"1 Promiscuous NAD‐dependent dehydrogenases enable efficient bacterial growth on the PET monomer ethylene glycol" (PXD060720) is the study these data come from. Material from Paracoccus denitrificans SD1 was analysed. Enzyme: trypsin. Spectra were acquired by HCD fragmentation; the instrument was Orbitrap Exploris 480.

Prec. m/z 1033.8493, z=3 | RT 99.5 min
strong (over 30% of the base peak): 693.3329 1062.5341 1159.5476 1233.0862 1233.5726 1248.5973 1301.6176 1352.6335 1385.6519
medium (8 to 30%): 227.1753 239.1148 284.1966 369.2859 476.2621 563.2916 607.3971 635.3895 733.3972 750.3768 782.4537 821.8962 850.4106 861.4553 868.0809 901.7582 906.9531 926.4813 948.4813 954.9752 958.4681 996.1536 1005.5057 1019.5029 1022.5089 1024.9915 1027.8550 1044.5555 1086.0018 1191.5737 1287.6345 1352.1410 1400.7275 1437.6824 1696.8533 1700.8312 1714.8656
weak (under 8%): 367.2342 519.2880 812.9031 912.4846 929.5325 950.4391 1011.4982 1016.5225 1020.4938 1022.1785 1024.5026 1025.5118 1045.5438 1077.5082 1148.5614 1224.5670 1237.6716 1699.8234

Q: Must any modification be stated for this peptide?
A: None.

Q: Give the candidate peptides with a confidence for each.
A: LLGLTHFFDNELGGSLHGEGGSGAGLSPFGR
Posterior probability: 99%

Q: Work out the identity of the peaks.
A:
m/z 476.2621: y4
m/z 563.2916: y5
m/z 733.3972: y7
m/z 861.4553: y9
m/z 948.4813: y10
m/z 1005.5057: y11
m/z 1062.5341: y12
m/z 1191.5737: y13
m/z 1248.5973: y14
m/z 1385.6519: y15
m/z 693.3329: y15^2
m/z 821.8962: y18^2
m/z 1699.8234: y19
m/z 850.4106: y19^2
m/z 906.9531: y20^2
m/z 1086.0018: y23^2
m/z 1159.5476: y24^2
m/z 1233.0862: y25^2
m/z 1301.6176: y26^2
m/z 1352.1410: y27^2
m/z 996.1536: y30^3
m/z 227.1753: b2
m/z 284.1966: b3
m/z 635.3895: b6
m/z 782.4537: b7
m/z 929.5325: b8
m/z 1044.5555: b9
m/z 1287.6345: b11
m/z 1400.7275: b12
m/z 1714.8656: b16
m/z 926.4813: b17^2
m/z 954.9752: b18^2
m/z 1019.5029: b19^2
m/z 1148.5614: b23^2
m/z 812.9031: y18-18^2
m/z 1077.5082: y23-17^2
m/z 1224.5670: y25-17^2
m/z 1696.8533: b16-18
m/z 1352.6335: b28-17^2
m/z 1027.8550: precursor-18^3
m/z 239.1148: internal-TH
m/z 1700.8312: y19+i